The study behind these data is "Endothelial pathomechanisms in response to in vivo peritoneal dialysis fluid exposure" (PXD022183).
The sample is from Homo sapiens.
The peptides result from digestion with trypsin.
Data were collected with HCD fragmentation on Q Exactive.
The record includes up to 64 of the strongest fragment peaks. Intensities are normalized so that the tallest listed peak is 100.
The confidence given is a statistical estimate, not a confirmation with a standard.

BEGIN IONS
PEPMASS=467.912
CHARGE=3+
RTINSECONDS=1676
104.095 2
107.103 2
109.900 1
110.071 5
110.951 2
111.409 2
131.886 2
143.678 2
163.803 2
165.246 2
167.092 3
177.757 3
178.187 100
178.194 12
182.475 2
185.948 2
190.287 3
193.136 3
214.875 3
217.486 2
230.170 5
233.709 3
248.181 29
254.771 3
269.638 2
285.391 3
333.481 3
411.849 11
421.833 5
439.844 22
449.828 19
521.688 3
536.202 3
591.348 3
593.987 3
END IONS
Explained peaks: none made
Possible sequences: unassigned
Observed mass: 1400.714 Da